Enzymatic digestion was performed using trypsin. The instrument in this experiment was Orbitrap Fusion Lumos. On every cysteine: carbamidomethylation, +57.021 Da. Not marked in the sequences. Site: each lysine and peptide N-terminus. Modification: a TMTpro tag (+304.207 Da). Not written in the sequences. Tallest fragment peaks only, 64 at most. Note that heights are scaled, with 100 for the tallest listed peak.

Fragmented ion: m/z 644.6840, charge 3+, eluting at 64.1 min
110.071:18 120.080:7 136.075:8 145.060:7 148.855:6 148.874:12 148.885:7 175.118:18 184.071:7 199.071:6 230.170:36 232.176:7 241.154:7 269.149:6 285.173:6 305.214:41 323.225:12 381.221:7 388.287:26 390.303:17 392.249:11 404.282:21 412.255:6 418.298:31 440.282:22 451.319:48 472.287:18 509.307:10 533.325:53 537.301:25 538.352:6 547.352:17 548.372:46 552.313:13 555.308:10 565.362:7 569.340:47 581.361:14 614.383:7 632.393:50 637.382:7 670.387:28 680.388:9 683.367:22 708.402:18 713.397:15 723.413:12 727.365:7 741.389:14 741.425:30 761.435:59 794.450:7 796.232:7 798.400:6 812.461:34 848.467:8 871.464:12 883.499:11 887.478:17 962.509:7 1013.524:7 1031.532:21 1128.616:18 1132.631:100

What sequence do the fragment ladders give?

Precursor m/z 644.6840, charge 3+, neutral mass 1931.030 Da.

y series, reading in from the C-terminus, initial value water plus a proton (19.018):
y1 175.118: +156.100 = R
y ion 472.287: +297.169 = unidentified residues
y ion 569.340: +97.053 = P
y ion 670.387: +101.047 = T
y ion 741.425: +71.038 = A
y ion 812.461: +71.036 = A
y ion 883.499: +71.038 = A
From the last y ion to the whole peptide (MH+): 1048.54 = unidentified residues

The b series is read from the N-terminus and starts from a proton (1.007):
b1 404.282: +403.275 = V with the terminal +304.21
b2 533.325: +129.043 = E
b3 632.393: +99.068 = V
b4 761.435: +129.042 = E
b5 848.467: +87.032 = S
b ion 962.509: +114.042 = maybe N, or G + G

The complement of y 883.499 lies 87.04 from b 962.509: S

These steps get as far as VEVES[114.042]SAAATP[297.169]R, leaving the gaps open.

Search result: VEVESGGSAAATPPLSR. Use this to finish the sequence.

Gap 114.042 -> GG (114.043)
Gap 297.169 -> PLS (297.169)
Calculated mass 1931.028 Da; observed 1931.030 Da.

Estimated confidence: very high
Fragment ions: 175.12 y1 | 285.17 y5++ | 305.21 cleaved tag | 404.28 b1 | 472.29 y4 | 533.33 b2 | 552.31 y5-NH3 | 569.34 y5 | 614.38 b3-H2O | 632.39 b3 | 670.39 y6 | 723.41 y7-H2O | 741.43 y7 | 761.44 b4 | 794.45 y8-H2O | 812.46 y8 | 848.47 b5 | 883.50 y9 | 887.48 b6-H2O | 962.51 b7 | 1031.53 b8-H2O